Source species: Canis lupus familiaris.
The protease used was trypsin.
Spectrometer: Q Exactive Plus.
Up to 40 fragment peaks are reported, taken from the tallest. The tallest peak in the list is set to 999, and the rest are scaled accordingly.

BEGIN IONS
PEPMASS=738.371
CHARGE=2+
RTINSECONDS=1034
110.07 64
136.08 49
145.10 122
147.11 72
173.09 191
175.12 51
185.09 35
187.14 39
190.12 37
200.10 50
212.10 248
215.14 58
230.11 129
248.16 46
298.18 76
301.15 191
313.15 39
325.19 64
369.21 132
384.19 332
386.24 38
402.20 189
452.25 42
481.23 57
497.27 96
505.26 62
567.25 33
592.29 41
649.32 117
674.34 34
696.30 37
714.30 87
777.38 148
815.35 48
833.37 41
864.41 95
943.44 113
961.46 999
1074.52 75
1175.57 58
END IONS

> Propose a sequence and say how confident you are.
TAQTLPSGAGSQETK
Confidence in the match: high

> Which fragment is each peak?
a2 = 145.10, y1 = 147.11, b2 = 173.09, internal PS = 185.09, internal TL-CO = 187.14, internal AQ = 200.10, internal QT-H2O = 212.10, internal TL = 215.14, internal QT = 230.11, y2 = 248.16, internal LPS = 298.18, b3 = 301.15, internal PSGA = 313.15, b4-H2O = 384.19, b4 = 402.20, y10 2+ = 481.23, b5-H2O = 497.27, y4 = 505.26, y5 = 592.29, y6 = 649.32, y8 = 777.38, y9 = 864.41, y10-H2O = 943.44, y10 = 961.46

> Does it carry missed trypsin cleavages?
None were missed.

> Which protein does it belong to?
Serine/threonine-protein kinase OSR1 (OXSR1, A0A8P0NZQ8), residues 405 to 419.

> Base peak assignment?
Identity of m/z 961.46: y10 - the last 10 residues (PSGAGSQETK), charge 1+.

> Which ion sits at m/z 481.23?
m/z: 481.23 | Ion: y10 2+ | Description: the last 10 residues (PSGAGSQETK), charge 2+